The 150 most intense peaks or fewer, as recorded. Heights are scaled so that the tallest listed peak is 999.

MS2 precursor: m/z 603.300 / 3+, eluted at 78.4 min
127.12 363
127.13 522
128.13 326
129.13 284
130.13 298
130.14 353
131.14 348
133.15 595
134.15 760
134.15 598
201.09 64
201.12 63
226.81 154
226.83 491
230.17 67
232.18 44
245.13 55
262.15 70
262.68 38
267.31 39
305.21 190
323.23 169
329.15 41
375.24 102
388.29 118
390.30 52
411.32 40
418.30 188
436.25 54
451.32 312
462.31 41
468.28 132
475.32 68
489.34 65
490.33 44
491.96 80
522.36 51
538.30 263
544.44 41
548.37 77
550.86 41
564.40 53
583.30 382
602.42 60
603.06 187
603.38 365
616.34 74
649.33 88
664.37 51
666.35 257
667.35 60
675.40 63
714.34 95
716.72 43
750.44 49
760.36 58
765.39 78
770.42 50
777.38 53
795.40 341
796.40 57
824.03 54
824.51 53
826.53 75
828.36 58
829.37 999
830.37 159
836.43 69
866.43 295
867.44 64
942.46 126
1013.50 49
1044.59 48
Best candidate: (+304.21)-YDMDLAEQYLSR - almost certain, 99%
PTMs: a TMTpro tag on the N-terminus; Elemental formula: C73[13C]7H123N17[15N]2O26S; Matched intensity: 69%; Bond coverage: 10 of 11; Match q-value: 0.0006; Source protein: Transcriptional regulator, MerR family (merR, Q6MPC6); Neutral mass: 1806.878 Da; Residues the ladder does not order: S11-R12
Fragment matches: 127.12 = reporter ion; 127.13 = reporter ion; 128.13 = reporter ion; 129.13 = reporter ion; 130.13 = reporter ion; 130.14 = reporter ion; 131.14 = reporter ion; 133.15 = reporter ion; 134.15 = reporter ion; 134.15 = reporter ion; 201.09 = internal-AE; 201.12 = internal-LS; 245.13 = y2-NH3; 262.15 = y2; 305.21 = tag ion; 329.15 = internal-AEQ; 375.24 = y3; 468.28 = b1; 538.30 = y4; 583.30 = b2; 649.33 = y5-NH3; 666.35 = y5; 667.35 = y5 iso1; 714.34 = b3; 777.38 = y6-H2O; 795.40 = y6; 796.40 = y6 iso1; 829.37 = b4; 830.37 = b4 iso1; 866.43 = y7; 867.44 = y7 iso1; 942.46 = b5; 1013.50 = b6

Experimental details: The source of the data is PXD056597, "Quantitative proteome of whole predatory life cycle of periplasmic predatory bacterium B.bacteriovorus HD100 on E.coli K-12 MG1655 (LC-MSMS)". Source organism: Bdellovibrio bacteriovorus HD100. The sample: strain: HD100 and K-12 MG1655; material: cell pellet; genotype: wild type; medium: Ca/HEPES buffer. Protein digestion was performed with trypsin. The instrument in this experiment was Orbitrap Fusion Lumos.